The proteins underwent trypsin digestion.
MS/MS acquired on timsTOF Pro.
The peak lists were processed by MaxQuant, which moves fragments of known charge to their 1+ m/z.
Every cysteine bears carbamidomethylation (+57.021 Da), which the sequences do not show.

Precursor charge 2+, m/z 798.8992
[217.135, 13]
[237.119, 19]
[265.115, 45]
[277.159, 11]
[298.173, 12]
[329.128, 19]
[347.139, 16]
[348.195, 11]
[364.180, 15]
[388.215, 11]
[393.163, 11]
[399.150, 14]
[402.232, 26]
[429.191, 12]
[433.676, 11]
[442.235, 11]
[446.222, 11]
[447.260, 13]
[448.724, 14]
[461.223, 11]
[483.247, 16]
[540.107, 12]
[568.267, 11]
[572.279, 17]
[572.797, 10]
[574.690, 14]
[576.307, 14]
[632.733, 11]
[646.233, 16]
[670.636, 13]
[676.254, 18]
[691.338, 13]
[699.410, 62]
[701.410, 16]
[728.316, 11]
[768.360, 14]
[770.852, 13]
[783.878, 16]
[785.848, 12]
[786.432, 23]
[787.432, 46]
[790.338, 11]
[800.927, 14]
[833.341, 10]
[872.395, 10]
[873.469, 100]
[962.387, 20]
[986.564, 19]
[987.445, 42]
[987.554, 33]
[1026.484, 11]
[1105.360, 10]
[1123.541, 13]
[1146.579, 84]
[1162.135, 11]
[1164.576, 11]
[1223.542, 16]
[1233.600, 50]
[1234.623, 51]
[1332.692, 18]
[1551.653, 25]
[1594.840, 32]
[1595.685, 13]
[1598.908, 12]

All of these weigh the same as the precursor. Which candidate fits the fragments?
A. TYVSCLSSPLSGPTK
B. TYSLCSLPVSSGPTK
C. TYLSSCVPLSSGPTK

TYVSCLSSPLSGPTK, candidate A.

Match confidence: 99%
Fragment ions:
a2: 237.119
b2: 265.115
int(SPL): 298.173
int(VSC-H2O): 329.128
int(VSC): 347.139
b3: 364.180
y4: 402.232
y7: 699.410
y8: 786.432
y9: 873.469
y10: 986.564
y11: 1146.579
y12: 1233.600
y13: 1332.692